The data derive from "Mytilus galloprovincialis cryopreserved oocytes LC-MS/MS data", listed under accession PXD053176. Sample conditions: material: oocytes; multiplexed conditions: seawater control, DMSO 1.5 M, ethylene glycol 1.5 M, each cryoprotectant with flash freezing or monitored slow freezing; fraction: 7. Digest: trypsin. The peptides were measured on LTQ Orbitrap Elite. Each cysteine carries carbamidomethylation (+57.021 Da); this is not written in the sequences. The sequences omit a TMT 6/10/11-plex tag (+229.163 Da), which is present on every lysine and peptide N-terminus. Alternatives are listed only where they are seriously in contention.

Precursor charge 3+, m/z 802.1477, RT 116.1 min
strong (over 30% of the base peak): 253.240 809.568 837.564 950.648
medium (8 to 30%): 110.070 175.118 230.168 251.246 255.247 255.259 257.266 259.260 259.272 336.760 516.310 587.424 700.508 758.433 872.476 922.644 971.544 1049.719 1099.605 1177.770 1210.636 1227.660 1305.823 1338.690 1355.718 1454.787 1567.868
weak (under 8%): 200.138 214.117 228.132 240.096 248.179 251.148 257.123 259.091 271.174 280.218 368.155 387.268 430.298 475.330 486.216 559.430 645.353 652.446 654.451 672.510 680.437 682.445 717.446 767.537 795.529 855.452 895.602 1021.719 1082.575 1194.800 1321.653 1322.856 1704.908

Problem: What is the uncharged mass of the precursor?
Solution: The value is 2403.421 Da, the product of (m/z − 1.00728) and 3.

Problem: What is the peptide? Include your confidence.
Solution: KLHLVQQQVNIEEVIR
Probability: 0.99

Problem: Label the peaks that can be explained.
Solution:
837.564 b3
950.648 b4
809.568 a3
1355.718 y11
700.508 b2
230.168 tag ion
1049.719 b5
587.424 b1
1177.770 b6
1227.660 y10
971.544 y8
872.476 y7
1454.787 y12
175.118 y1
1099.605 y9
516.310 y4
1338.690 y11-NH3
1305.823 b7
758.433 y6
1210.636 y10-NH3
110.070 imm. H
1567.868 y13
387.268 y3
1082.575 y9-NH3
1021.719 a5
645.353 y5
257.123 internal-QQ
672.510 a2
228.132 internal-VQ
855.452 y7-NH3
486.216 internal-NIEE
271.174 y2-NH3
200.138 internal-VQ-CO
251.148 internal-LH
559.430 a1
214.117 internal-VN
259.091 internal-EE
717.446 b8²⁺

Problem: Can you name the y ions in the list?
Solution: y1, y3, y4, y5, y6, y7, y8, y9, y10, y11, y12 and y13.

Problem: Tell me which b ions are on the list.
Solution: b1, b2, b3, b4, b5, b6, b7 and b8.

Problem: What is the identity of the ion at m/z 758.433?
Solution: The signal at m/z 758.433 is annotated y6: the last 6 residues (IEEVIR), charge 1+.